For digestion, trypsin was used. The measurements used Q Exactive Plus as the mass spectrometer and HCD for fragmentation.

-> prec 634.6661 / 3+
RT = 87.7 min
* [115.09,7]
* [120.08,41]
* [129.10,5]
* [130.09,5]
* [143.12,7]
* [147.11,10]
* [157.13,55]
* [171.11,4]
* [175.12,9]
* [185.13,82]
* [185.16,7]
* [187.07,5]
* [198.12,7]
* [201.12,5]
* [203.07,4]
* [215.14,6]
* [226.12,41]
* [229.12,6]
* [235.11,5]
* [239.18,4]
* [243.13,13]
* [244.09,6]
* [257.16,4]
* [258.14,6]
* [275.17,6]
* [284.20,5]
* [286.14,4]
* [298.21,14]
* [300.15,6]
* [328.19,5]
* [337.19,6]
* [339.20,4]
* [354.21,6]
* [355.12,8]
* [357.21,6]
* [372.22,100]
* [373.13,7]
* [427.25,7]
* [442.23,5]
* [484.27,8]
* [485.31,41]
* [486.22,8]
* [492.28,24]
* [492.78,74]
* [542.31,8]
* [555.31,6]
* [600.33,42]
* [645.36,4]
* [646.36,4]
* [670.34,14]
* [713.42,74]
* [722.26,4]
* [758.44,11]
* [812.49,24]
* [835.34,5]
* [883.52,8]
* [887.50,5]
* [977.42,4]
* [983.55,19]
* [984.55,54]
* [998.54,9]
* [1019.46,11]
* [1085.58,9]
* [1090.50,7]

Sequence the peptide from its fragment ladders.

Precursor m/z 634.6661 at 3+ works out to 1900.976 Da neutral mass.

The y series is read from the C-terminus and starts from water plus a proton (19.018):
y1 147.11: +128.09 = K
y2 275.17: +128.06 = Q
y3 372.22: +97.05 = P
y4 485.31: +113.09 = L/I
y5 600.33: +115.02 = D
y6 713.42: +113.09 = L/I
y7 812.49: +99.07 = V
y8 883.52: +71.03 = A
y9 998.54: +115.02 = D
y10 1085.58: +87.04 = S
Subtract the last y ion from the whole peptide (MH+): 816.40 = a gap that this step does not resolve

Take a proton (1.007) as the start and read the b series from the N-terminus:
b2 185.13: +184.12 = a gap consistent with A + L/I
b3 298.21: +113.08 = L/I
b4 427.25: +129.04 = E
b? 555.31: +128.06 = a gap consistent with Q, or A + G
b? 670.34: +115.03 = D
b? 1019.46: +349.12 = a gap that this step does not resolve
b? 1090.50: +71.04 = A

Across the two ladders, b 670.34 to the complement of y 1085.58: 147.07 = F

Partial sequence: <gap 184.12>LE<gap 128.06>DFSDAVLDLPQK. Mass does not tell L from I, so L stands for either.

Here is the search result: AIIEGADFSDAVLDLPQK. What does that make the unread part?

The gap of 184.12 is AI, calculated 184.121.
The gap of 128.06 is GA, calculated 128.059.
The peptide's calculated mass is 1900.978 Da.

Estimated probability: 99%
Ions assigned: 147.11 = y1, 275.17 = y2, 372.22 = y3, 485.31 = y4, 600.33 = y5, 713.42 = y6, 357.21 = y6²⁺, 812.49 = y7, 883.52 = y8, 998.54 = y9, 1085.58 = y10, 185.13 = b2, 298.21 = b3, 427.25 = b4, 555.31 = b6, 670.34 = b7, 1019.46 = b10, 1090.50 = b11, 129.10 = y1-H2O, 130.09 = y1-NH3, 257.16 = y2-H2O, 258.14 = y2-NH3, 354.21 = y3-H2O, 157.13 = a2, 143.12 = AV-CO internal, 171.11 = AV internal, 187.07 = EG internal, 198.12 = PQ-CO internal, 201.12 = LD-CO internal, 203.07 = SD internal, 215.14 = IE-CO internal, 226.12 = PQ internal, 229.12 = LD internal, 235.11 = FS internal, 243.13 = IE internal, 244.09 = GAD internal, 286.14 = DAV internal, 300.15 = IEG internal, 328.19 = VLD internal, 339.20 = LPQ internal, 373.13 = EGAD internal, 120.08 = imm F
Likely also present: LAVPQLEDIIR/2 at m/z 633.87, with 175.12 = y1, 284.20 = b3, 645.36 = y5, 758.44 = y6, 983.55 = y8